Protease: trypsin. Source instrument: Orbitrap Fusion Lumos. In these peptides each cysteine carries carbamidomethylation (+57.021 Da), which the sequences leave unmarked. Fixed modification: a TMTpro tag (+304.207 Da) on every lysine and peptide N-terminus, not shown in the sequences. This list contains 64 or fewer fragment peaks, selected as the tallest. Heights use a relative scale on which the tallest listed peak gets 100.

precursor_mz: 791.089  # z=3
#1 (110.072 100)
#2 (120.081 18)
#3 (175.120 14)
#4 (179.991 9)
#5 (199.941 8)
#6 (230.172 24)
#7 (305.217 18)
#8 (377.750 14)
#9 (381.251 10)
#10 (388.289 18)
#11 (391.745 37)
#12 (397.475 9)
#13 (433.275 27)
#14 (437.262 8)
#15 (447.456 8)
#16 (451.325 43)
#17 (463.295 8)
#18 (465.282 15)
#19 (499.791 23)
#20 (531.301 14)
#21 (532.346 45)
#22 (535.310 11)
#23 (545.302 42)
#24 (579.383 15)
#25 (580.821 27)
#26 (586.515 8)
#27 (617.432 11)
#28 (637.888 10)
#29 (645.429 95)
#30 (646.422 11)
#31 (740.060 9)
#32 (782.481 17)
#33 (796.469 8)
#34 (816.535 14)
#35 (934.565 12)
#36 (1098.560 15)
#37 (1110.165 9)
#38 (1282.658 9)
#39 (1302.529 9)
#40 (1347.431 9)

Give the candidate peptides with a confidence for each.
  QVLHFCALGSDEMQK - 0.99

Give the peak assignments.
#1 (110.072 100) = H immonium
#2 (120.081 18) = F immonium
#3 (175.120 14) = unknown
#4 (179.991 9) = unknown
#5 (199.941 8) = unknown
#6 (230.172 24) = unknown
#7 (305.217 18) = tag ion
#8 (377.750 14) = unknown
#9 (381.251 10) = unknown
#10 (388.289 18) = unknown
#11 (391.745 37) = b4(2+)
#12 (397.475 9) = unknown
#13 (433.275 27) = b1
#14 (437.262 8) = unknown
#15 (447.456 8) = unknown
#16 (451.325 43) = y1
#17 (463.295 8) = unknown
#18 (465.282 15) = b5(2+)
#19 (499.791 23) = unknown
#20 (531.301 14) = unknown
#21 (532.346 45) = b2
#22 (535.310 11) = unknown
#23 (545.302 42) = b6(2+)
#24 (579.383 15) = y2
#25 (580.821 27) = b7(2+)
#26 (586.515 8) = unknown
#27 (617.432 11) = a3
#28 (637.888 10) = unknown
#29 (645.429 95) = b3
#30 (646.422 11) = unknown
#31 (740.060 9) = unknown
#32 (782.481 17) = b4
#33 (796.469 8) = unknown
#34 (816.535 14) = unknown
#35 (934.565 12) = unknown
#36 (1098.560 15) = y7
#37 (1110.165 9) = unknown
#38 (1282.658 9) = y9
#39 (1302.529 9) = unknown
#40 (1347.431 9) = unknown

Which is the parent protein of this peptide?
IQ motif and SEC7 domain-containing protein 3 (Iqsec3, Q3TES0), residues 959 to 973.

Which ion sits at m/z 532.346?
Identity of m/z 532.346: b2 - the first 2 residues (QV), charge 1+.

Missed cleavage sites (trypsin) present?
None present.